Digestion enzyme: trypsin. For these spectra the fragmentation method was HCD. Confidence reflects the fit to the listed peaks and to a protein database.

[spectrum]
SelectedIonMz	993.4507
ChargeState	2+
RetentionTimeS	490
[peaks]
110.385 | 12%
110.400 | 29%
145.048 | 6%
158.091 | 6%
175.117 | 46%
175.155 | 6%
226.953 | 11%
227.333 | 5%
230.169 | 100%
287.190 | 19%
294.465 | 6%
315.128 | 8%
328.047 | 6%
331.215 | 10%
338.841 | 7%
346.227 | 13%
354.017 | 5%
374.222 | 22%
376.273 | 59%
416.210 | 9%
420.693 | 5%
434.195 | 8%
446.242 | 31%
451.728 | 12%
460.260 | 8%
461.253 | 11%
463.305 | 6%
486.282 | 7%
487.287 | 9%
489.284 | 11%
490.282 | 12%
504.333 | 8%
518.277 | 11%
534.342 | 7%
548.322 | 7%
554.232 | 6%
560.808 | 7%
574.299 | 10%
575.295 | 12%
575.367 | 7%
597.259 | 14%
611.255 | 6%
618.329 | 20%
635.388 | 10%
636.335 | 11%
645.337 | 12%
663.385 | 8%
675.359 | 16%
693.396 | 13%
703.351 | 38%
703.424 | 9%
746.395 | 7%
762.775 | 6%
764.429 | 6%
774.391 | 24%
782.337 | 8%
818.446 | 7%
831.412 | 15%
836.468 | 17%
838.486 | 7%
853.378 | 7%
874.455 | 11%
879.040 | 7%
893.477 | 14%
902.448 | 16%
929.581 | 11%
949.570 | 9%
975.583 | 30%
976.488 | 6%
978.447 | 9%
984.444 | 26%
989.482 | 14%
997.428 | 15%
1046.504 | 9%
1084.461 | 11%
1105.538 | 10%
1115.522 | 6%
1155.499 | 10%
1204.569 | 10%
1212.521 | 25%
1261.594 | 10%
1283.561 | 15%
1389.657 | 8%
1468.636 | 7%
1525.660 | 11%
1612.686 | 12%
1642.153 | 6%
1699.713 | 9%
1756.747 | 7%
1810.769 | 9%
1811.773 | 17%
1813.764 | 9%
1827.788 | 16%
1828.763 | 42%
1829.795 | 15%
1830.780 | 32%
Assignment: (+229.16)-GSSGGQAGASGSAGQYGSDR (very high)
Modifications: a TMT 6/10/11-plex tag on the N-terminus; Monoisotopic mass: 1984.9038 Da; Mass error: -8.5 ppm; Intensity explained: 48%; Backbone bonds with an ion: 17 of 19; Stretches of unproven order: G17-D19
Assignments: y1-17 at 158.091, y1 at 175.117, intact tag at 230.169, b1 at 287.190, a2 at 346.227, b2 at 374.222, y4 at 434.195, b3 at 461.253, a4 at 490.282, b4 at 518.277, b5 at 575.295, y5 at 597.259, a6 at 675.359, b6 at 703.351, a7 at 746.395, b7 at 774.391, y7 at 782.337, b8 at 831.412, y8 at 853.378, a9 at 874.455, b9 at 902.448, parent-18(2+) at 984.444, b10 at 989.482, y10 at 997.428, b11 at 1046.504, y11 at 1084.461, b12-18 at 1115.522, y12 at 1155.499, b13 at 1204.569, y13 at 1212.521, b14 at 1261.594, y14 at 1283.561, b15 at 1389.657, y16 at 1468.636, y17 at 1525.660, y18 at 1612.686, y19 at 1699.713, b19 at 1811.773